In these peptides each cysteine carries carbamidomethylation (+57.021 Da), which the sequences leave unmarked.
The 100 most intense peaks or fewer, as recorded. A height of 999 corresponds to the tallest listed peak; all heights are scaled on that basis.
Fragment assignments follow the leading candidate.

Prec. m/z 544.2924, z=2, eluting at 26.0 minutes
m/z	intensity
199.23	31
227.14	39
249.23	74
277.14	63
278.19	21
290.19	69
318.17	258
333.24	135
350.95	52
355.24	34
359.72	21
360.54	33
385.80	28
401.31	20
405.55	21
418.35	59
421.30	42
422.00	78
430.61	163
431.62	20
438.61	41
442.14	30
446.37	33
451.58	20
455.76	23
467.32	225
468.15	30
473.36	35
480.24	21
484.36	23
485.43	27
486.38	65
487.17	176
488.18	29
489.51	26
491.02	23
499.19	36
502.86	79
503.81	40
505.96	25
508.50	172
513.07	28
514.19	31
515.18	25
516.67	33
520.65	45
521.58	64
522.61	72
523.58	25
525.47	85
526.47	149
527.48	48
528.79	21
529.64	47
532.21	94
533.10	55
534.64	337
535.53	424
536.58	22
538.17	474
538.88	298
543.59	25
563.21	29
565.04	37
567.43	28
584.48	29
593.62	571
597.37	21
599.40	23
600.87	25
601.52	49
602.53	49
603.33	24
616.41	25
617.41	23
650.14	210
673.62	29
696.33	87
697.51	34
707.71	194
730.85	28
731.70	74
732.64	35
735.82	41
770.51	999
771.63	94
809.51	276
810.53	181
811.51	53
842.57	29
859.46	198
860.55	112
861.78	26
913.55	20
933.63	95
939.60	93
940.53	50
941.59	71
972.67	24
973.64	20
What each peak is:
487.17,y4
770.51,y7 +PAD
933.63,y8 +Y
467.32,y8++
318.17,b3 +GPY
486.38,b5 +PA
941.59,b9
290.19,a3
535.53,prec-H2O++
488.18,y4 isotope
771.63,y7 isotope
ID: GPYPADQVLK
ID confidence: low
Other candidates: GPYPADQVIK (low)
Neutral mass: 1086.570 Da

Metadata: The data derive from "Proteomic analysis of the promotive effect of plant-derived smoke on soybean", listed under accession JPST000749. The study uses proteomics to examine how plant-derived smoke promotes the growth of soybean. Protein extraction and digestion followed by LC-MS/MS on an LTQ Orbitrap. Conditions of this sample: organism: Glycine max (soybean). Peptides were produced with trypsin as the protease. Spectra were acquired on LTQ Orbitrap. Fragment m/z values are accurate only to about 0.5.